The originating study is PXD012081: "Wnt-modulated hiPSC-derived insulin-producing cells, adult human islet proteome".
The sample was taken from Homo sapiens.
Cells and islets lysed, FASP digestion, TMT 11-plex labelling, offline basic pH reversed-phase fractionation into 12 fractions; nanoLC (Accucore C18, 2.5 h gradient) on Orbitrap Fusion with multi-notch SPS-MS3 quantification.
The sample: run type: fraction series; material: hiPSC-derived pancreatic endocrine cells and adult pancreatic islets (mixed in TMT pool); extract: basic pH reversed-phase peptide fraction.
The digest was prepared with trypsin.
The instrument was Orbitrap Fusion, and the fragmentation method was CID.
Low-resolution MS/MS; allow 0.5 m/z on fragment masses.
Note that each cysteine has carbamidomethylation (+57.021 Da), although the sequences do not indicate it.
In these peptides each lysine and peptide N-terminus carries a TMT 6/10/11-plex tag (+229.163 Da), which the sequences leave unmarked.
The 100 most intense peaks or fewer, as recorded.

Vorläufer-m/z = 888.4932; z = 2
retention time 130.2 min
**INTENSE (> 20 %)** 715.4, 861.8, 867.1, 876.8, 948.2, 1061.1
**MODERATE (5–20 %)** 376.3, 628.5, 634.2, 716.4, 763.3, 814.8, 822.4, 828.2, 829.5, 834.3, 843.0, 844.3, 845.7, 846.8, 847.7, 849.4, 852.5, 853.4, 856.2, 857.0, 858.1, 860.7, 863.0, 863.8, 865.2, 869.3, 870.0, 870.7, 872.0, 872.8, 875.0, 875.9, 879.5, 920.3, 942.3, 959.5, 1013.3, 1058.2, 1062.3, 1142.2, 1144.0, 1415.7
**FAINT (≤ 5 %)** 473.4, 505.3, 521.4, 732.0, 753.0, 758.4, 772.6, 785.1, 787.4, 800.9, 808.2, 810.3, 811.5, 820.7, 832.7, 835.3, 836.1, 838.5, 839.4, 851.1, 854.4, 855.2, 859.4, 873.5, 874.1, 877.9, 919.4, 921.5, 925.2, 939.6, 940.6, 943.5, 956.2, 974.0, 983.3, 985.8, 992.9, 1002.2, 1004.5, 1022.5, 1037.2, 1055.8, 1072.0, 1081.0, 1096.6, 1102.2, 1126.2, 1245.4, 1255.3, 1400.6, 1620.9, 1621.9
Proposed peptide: MCLEANIPLEK [99%]
Chemical formula: C72[13C]8H136N16[15N]2O22S2 | Bond coverage: 8 of 10 | Residues whose order the peaks leave open: C2-L3, P8-L9
Assignments:
m/z 376.3: y1
m/z 505.3: y2
m/z 715.4: y4
m/z 942.3: y6
m/z 1013.3: y7
m/z 1142.2: y8
m/z 1415.7: y10
m/z 634.2: b3
m/z 763.3: b4
m/z 834.3: b5
m/z 948.2: b6
m/z 1061.1: b7
m/z 1400.6: b10
m/z 879.5: parent-H2O^2
m/z 716.4: y4+i
m/z 835.3: b5+i
m/z 943.5: y6+i
m/z 1062.3: b7+i